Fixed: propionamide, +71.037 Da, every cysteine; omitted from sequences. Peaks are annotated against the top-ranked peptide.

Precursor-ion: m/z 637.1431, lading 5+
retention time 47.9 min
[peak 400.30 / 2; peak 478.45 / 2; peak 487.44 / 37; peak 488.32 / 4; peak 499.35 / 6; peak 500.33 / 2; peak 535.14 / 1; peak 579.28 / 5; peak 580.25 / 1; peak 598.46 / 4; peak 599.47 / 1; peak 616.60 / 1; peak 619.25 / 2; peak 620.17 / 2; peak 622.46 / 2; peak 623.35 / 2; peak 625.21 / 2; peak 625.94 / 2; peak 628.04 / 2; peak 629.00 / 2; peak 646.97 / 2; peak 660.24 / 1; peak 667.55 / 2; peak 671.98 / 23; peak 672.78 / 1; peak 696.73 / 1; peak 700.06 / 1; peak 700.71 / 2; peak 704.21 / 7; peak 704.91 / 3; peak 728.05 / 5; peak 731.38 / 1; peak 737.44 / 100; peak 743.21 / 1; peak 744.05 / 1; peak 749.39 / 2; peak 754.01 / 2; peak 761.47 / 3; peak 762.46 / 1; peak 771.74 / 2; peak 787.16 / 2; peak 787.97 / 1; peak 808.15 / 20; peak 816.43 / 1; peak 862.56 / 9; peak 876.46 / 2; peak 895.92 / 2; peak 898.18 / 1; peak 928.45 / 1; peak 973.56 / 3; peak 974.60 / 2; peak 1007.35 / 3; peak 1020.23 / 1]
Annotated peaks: 400.30: y4, 499.35: y5, 598.46: y6, 761.47: y7, 876.46: y8, 973.56: y9, 487.44: y9++, 671.98: b19+++, 737.44: b21+++, 808.15: b23+++, 862.56: b24+++, 500.33: y5 isotope, 599.47: y6 isotope, 762.46: y7 isotope, 974.60: y9 isotope
Possible peptides:
1) VAEDQKFLEKGEGRPAVSAPVPDYVVPGVK - 0.90
Precursor error: -0.9 ppm | Backbone bonds with an ion: 7 of 29 | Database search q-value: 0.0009 | Precursor neutral mass: 3180.679 Da

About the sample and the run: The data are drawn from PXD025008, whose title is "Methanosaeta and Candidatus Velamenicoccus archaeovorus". The proteins were cleaved with trypsin. For these measurements the instrument was LTQ Orbitrap Velos and fragmentation was done by CID. Expect fragment mass errors of up to 0.5 m/z.